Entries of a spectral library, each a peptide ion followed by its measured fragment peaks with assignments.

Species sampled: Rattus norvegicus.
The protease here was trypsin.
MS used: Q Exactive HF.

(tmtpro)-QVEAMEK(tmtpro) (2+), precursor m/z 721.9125
110.07 9
175.12 4
230.17 15
232.18 4
233.18 10
305.21 15 intact tag
323.22 19
388.29 6
405.28 5 a1
433.27 27 b1
451.32 16 y1
532.34 8 b2
580.36 9 y2
661.38 21 b3
711.40 15 y3
732.42 20 b4
782.44 7 y4
783.44 9
863.46 6 b5
864.46 9
911.48 6 y5
912.48 9
993.51 11
995.60 5
1010.55 14 y6
1065.68 5
1139.61 7
1211.65 6
1214.65 5
1265.66 7
1268.67 10
1282.68 61
1286.69 93
1435.86 7
1438.87 7
1443.82 100
1764.03 5
1892.08 6
1906.09 10
1910.10 20
Chance of being right: 99%

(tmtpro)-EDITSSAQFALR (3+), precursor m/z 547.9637
110.07 100
120.08 12 imm F
136.08 7
175.12 24 y1
230.17 10
267.11 6
305.21 17 intact tag
323.22 9
348.26 7
371.72 9
388.29 12
418.30 14
434.25 8 b1
451.32 25
475.32 16
492.28 11
506.31 17 y4
576.37 18
604.36 22
605.37 68
621.32 15
634.37 19 y5
662.37 26 b3
705.40 15 y6
714.43 9
743.43 18
763.42 12 b4
768.39 12
769.39 37
792.44 17 y7
872.47 12
879.47 22 y8
897.44 7
898.44 12
899.44 24
980.52 7 y9
1035.49 17
1148.58 9
1220.62 6
1222.56 15
Chance of being right: 99%

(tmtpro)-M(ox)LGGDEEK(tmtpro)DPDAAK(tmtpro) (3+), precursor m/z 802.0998
110.07 7
157.10 6
230.17 20
232.18 6
233.18 11
305.21 13 intact tag
323.22 32
388.25 6
451.32 19 y1
452.25 7 b1
522.36 9 y2
529.27 6
593.39 27 y3
730.40 10 b5-CH4SO
805.47 79 y5
920.49 12 y6
1030.49 7
1374.68 19
1378.70 25
1439.68 6
1442.69 11
1481.84 6 y8
1535.82 63 b9-CH4SO
1599.82 34 b9
1747.90 16 b11-CH4SO
1811.90 8 b11
1953.04 8 y13
2019.01 11
2029.04 6
2111.12 8
2161.14 6
2165.15 10
2179.15 60
2183.16 94
2229.14 9
2243.13 22
2247.15 37
2269.20 10
2339.28 100
2403.28 55
Chance of being right: 99%

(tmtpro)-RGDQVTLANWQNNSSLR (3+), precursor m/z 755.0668
120.08 11
159.09 21 imm W
175.12 18 y1
323.22 8
576.31 8 y5
633.36 48 b3
690.35 31 y6
744.40 10 b4-NH3
761.42 17 b4
801.38 13 y7-NH3
818.41 38 y7
832.50 17 a5
860.49 12 b5
917.51 12
933.54 13 a6
943.53 12 b6-H2O
961.54 40 b6
1004.49 31 y8
1046.63 16 a7
1074.62 34 b7
1090.63 13
1117.66 9 a8
1118.53 37 y9
1145.66 36 b8
1189.57 35 y10
1259.70 53 b9
1302.66 14 y11
1403.70 14 y12
1417.79 10 a10
1445.78 11 b10
1573.84 7 b11
1630.83 18 y14
2086.03 29
2089.04 24
2102.05 65
2105.06 100
2132.05 27
2228.14 10
2246.16 40
2263.18 98 precursor
Chance of being right: 99%

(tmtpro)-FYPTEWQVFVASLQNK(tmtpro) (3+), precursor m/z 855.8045
120.08 7 imm F
159.09 38 imm W
187.09 2
204.11 4
219.15 4 int. VF-CO
228.13 2 int. QV
247.14 5 int. VF
298.12 9
305.21 5 intact tag
315.15 16 int. WQ
388.29 5
451.32 14 y1
452.28 9 b1
565.36 23 y2
615.35 31 b2
642.29 5 int. PTEWQ
675.41 3 y3-H2O
676.39 10 y3-NH3
693.42 24 y3
795.44 9 b4-H2O
806.51 8 y4
813.45 16 b4
876.51 3 y5-NH3
893.54 16 y5
914.49 3 a5
924.48 18 b5-H2O
942.49 100 b5
947.55 3 y6-NH3
964.57 16 y6
1063.64 5 y7
1100.57 6 a6
1110.56 3 b6-H2O
1128.57 33 b6
1145.59 3
1210.71 5 y8
1238.62 4 b7-H2O
1256.63 27 b7
1355.69 28 b8
1502.76 4 b9
1880.97 3
Chance of being right: 99%